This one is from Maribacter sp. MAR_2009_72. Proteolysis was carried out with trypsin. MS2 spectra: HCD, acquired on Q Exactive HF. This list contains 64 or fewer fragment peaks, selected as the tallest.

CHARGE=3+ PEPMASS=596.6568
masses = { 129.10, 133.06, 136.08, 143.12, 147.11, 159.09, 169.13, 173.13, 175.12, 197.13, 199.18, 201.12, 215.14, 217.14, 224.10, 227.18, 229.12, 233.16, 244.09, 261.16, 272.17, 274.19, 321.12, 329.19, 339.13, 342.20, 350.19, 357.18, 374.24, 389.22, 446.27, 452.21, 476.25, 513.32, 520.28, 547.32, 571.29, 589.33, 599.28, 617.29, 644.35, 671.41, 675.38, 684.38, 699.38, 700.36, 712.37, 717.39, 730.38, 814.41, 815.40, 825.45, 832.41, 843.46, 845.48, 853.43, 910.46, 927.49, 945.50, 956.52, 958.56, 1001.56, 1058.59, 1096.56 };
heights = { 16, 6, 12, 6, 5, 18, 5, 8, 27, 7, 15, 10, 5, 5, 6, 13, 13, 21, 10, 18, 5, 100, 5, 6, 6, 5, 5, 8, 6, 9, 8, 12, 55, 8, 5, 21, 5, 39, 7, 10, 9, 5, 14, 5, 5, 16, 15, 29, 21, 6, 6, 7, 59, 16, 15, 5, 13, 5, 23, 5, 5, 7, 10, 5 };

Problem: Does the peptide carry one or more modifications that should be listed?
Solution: Negative.

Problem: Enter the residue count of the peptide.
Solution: Peptide length = 16 residues.

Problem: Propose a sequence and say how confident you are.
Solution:
#1 DGPSLFLLLDQLSDVR (confidence 99%)

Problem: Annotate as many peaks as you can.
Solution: [(173.13, "SL-CO internal"), (175.12, "y(1)"), (199.18, "LL-CO internal"), (201.12, "SL internal"), (227.18, "LL internal"), (229.12, "LD internal"), (244.09, "DQ internal"), (274.19, "y(2)"), (339.13, "b(4)-H2O"), (342.20, "LLD internal"), (350.19, "y(6)-H2O^2"), (357.18, "LDQ internal"), (374.24, "LFL internal"), (389.22, "y(3)"), (452.21, "b(5)-H2O"), (476.25, "y(4)"), (589.33, "y(5)"), (599.28, "b(6)-H2O"), (617.29, "b(6)"), (699.38, "y(6)-H2O"), (700.36, "y(6)-NH3"), (712.37, "b(7)-H2O"), (717.39, "y(6)"), (730.38, "b(7)"), (814.41, "y(7)-H2O"), (815.40, "y(7)-NH3"), (825.45, "b(8)-H2O"), (832.41, "y(7)"), (843.46, "b(8)"), (927.49, "y(8)-H2O"), (945.50, "y(8)"), (1058.59, "y(9)")]
Likely also present: FLDDKLVLGLQTSIAR, 3+, precursor 597.01. Ions: b(2) 261.16, y(4) 446.27, y(5) 547.32, y(6) 675.38, y(8) 845.48, b(9) 1001.56